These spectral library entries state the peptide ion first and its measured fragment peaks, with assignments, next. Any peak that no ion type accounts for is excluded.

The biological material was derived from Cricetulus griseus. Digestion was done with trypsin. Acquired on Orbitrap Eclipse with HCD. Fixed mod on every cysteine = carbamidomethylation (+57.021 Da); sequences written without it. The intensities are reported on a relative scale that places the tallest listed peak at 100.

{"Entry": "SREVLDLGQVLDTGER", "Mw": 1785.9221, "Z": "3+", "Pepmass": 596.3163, "mass_to_charge": [690.34, 700.36, 998.53, 577.26, 789.41, 462.23, 813.45, 870.47, 201.12, 1097.60, 175.12, 186.09, 229.12, 585.34, 974.49, 185.17, 213.16, 435.74], "i": [100, 62, 61, 58, 46, 43, 31, 25, 13, 13, 12, 12, 10, 10, 9, 8, 8, 8], "ion": ["y6", "b6", "b9", "y5", "y7", "y4", "b7", "b8", "internal EV-CO", "b10", "y1", "internal GQ", "internal EV", "b5", "y9", "internal VL-CO", "internal VL", "b8++"]}
Est. probability: 0.99

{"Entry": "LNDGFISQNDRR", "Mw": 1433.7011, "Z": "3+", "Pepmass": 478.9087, "mass_to_charge": [661.32, 546.78, 604.30, 652.81, 444.74, 331.22, 518.27, 388.20, 758.36, 175.12, 183.11, 228.13, 211.11, 201.12, 595.79, 320.13], "i": [100, 93, 86, 42, 33, 23, 19, 18, 17, 17, 15, 11, 9, 8, 7, 7], "ion": ["y11++", "y9++", "y10++", "y11-NH3++", "y7++", "y2", "y8++", "y6++", "y6-NH3", "y1", "internal IS-H2O", "b2", "b2-NH3", "internal IS", "y10-NH3++", "internal DGF"]}
Est. probability: 0.99

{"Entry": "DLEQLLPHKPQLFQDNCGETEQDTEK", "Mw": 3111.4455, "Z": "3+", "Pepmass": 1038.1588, "mass_to_charge": [1201.04, 599.30, 486.22, 201.12, 229.12, 1036.44, 235.12, 1192.53, 1310.52, 363.21, 358.16, 258.11, 1425.55, 850.38, 712.39, 1257.58, 1083.99, 1553.60, 240.10, 377.20, 1196.48, 701.41, 1019.94, 620.29, 571.31, 371.19, 266.16, 492.23, 1074.60, 1152.52, 582.28, 749.33, 581.29, 353.18, 1369.64, 1192.04], "i": [100, 58, 55, 39, 33, 30, 29, 29, 27, 27, 27, 22, 21, 21, 20, 20, 18, 18, 17, 17, 15, 14, 14, 13, 13, 13, 12, 12, 12, 11, 11, 9, 9, 9, 9, 9], "ion": ["y20++", "b5", "b4", "a2", "b2", "y9", "internal PH", "y20-NH3++", "y11", "internal PHK", "b3", "internal EQ", "y12", "y7", "b6", "y21++", "y18++", "y13", "internal EQ-H2O", "y3", "y10", "internal PHKPQL", "y17++", "y5", "a5", "internal LEQ", "internal HK", "y4", "b9", "y19++", "b5-NH3", "y6", "b5-H2O", "internal LEQ-H2O", "y23-NH3++", "y20-H2O++"]}
Est. probability: 0.99

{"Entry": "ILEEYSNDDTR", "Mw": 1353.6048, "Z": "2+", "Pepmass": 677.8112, "mass_to_charge": [1128.44, 199.18, 870.36, 707.30, 999.40, 227.18, 276.17, 136.08, 175.12, 1241.53, 620.26, 1110.43, 243.13, 356.22, 259.09, 391.19, 372.18, 215.14, 852.35, 981.39, 485.26, 506.22], "i": [100, 70, 54, 49, 47, 43, 35, 17, 16, 16, 15, 13, 12, 11, 9, 8, 7, 7, 6, 6, 5, 5], "ion": ["y9", "a2", "y7", "y6", "y8", "b2", "y2", "Imm-Y", "y1", "y10", "y5", "y9-H2O", "internal LE", "b3", "internal EE", "y3", "internal LEE", "internal LE-CO", "y7-H2O", "y8-H2O", "b4", "y4"]}
Est. probability: 0.99